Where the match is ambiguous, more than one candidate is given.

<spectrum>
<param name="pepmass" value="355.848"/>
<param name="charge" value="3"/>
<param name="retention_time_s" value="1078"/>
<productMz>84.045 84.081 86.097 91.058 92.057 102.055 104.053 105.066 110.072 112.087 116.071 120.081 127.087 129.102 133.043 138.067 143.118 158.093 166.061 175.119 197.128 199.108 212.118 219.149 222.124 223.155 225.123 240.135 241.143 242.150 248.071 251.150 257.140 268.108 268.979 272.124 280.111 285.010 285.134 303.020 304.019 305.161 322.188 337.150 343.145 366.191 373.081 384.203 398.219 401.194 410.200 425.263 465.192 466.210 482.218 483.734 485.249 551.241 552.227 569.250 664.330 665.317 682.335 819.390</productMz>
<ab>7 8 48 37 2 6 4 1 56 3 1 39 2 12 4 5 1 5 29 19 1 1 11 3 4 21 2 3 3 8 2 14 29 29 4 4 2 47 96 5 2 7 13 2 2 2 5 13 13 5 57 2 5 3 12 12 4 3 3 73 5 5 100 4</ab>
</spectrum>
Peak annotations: 175.12 is y1 | 322.19 is y2 | 482.22 is y3 | 569.25 is y4 | 682.34 is y5 | 819.39 is y6 | 410.20 is y6²⁺ | 483.73 is y7²⁺ | 384.20 is b3 | 158.09 is y1-NH3 | 305.16 is y2-NH3 | 465.19 is y3-NH3 | 551.24 is y4-H2O | 552.23 is y4-NH3 | 664.33 is y5-H2O | 401.19 is y6-H2O²⁺ | 366.19 is b3-H2O | 219.15 is a2 | 223.16 is int. HI-CO | 248.07 is int. SC(cam) | 251.15 is int. HI | 257.14 is int. FH-CO | 285.13 is int. FH | 398.22 is int. FHI | 485.25 is int. FHIS | 86.10 is immonium L/I | 110.07 is immonium H | 112.09 is immonium R-NH3 | 120.08 is immonium F | 133.04 is immonium C(cam)
Best match: VFHISC(cam)FR [0.99]
PTMs: carbamidomethylation on C6
Chemical formula: C49H72N14O11S
Monoisotopic mass: 1064.5226 Da
Explained intensity: 72%
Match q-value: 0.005
Taxon: Homo sapiens
Measured neutral mass: 1064.522 Da
Peptide ends: one end was not made by the enzyme
Residues whose order the peaks leave open: none

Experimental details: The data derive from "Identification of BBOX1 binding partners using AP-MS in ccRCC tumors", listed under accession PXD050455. Species of origin: Homo sapiens. The sample: material: cell-derived xenograft tumor; extract: HA-agarose immunoprecipitate, tryptic digest. Enzymatic digestion was performed using trypsin. MS instrument: Q Exactive HF | fragmentation: HCD.